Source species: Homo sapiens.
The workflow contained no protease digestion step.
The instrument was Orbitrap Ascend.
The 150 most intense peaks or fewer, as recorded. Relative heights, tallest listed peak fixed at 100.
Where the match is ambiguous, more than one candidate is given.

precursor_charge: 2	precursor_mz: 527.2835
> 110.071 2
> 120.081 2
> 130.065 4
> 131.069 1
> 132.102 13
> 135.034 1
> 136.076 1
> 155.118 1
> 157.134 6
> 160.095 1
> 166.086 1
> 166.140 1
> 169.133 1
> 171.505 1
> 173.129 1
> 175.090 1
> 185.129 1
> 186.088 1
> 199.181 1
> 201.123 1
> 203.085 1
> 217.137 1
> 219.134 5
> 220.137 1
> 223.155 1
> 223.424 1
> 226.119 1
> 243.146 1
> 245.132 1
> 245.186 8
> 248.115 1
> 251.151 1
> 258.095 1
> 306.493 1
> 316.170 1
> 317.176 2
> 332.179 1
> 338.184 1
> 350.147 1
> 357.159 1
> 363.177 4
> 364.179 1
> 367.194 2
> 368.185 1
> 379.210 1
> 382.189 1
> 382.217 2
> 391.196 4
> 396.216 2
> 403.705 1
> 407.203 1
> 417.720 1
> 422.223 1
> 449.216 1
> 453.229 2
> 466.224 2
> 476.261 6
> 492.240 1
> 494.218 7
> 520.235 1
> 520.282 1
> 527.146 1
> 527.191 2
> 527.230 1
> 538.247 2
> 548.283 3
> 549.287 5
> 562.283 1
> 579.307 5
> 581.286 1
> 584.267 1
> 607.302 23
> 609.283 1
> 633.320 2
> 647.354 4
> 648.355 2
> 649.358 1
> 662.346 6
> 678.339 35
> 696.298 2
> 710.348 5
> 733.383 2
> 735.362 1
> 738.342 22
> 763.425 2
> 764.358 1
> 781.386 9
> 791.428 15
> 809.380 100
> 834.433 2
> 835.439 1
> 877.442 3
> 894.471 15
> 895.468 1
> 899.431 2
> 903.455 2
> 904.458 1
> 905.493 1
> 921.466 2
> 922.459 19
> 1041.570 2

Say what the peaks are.
ion	m/z
b7	809.38
internal PQHIMA	678.34
b5	607.30
b6	738.34
b8	922.46
a8	894.47
y1	132.10
a7	781.39
y2	245.19
b4	494.22
internal AI-CO	157.13
internal PQHI	476.26
a5	579.31
a6	710.35
internal PQH	363.18
internal HIMA	453.23
imm H	110.07
a4	466.22
internal AI	185.13
internal HI	251.15
internal HIM	382.19
y8-NH3	905.49
b3	357.16
internal MA-CO	175.09
internal HI-CO	223.16
internal PQ	226.12
internal IM-CO	217.14
internal QHI	379.21
internal PQH M+1	364.18
internal IMA	316.17
internal MA	203.09
internal IM	245.13
a8 M+1	895.47

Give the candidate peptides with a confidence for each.
* MPQHIMAIL, 99%

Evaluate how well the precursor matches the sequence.
The deviation from the calculated m/z of 527.2828 is +1.3 ppm.

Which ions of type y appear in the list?
y1 and y2.